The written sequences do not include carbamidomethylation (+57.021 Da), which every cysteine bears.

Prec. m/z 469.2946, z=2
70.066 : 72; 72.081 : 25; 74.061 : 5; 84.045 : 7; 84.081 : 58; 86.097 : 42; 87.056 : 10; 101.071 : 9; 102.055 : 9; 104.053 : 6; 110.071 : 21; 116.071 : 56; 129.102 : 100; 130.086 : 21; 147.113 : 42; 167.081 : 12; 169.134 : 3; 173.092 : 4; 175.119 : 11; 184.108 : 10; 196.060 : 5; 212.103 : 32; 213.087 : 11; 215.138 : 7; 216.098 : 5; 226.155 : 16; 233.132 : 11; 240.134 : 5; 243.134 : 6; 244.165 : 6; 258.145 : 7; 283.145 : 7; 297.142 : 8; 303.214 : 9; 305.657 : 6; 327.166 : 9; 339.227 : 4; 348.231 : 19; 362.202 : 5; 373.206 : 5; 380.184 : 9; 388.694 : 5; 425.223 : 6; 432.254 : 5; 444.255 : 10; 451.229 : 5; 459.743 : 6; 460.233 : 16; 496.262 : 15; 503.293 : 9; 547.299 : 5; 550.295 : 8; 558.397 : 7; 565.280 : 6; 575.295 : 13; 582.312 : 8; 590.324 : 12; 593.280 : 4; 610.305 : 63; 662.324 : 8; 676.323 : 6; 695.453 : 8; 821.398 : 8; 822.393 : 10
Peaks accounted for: 72.081 (imm. V), 84.045 (imm. E-H2O), 84.081 (imm. K-NH3), 86.097 (imm. L/I), 102.055 (imm. E), 110.071 (imm. H), 129.102 (y1-H2O), 130.086 (y1-NH3), 147.113 (y1), 215.138 (a2), 243.134 (b2), 348.231 (y6 2+), 451.229 (b4), 550.295 (b5), 558.397 (y5), 695.453 (y6)
Proposed sequence: IEHAVLKK
Chance of being right: 0.99
Could also be: none
Modifications: none | Molecular formula: C43H76N12O11 | Calculated monoisotopic mass: 936.5757 Da | Bonds covered: 5 of 7 | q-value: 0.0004 | Protein match: Enoyl reductase (ER) domain-containing protein (100119905, A0A7M7HDZ6) | Neutral mass: 936.575 Da | Order not fixed by the main ion series: I1-E2, L6-K7
Probable co-eluting peptide: RGPNANPNP (2+), giving 116.071 (y1), 327.166 (y3), 425.223 (b4), 496.262 (b5), 610.305 (b6), 821.398 (b8)

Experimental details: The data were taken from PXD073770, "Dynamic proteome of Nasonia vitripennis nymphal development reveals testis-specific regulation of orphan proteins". Organism: Nasonia vitripennis. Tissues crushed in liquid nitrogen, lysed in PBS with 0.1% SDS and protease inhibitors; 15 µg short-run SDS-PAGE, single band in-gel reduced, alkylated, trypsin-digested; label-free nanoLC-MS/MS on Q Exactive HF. Protease used: trypsin. The instrument used was Q Exactive HF.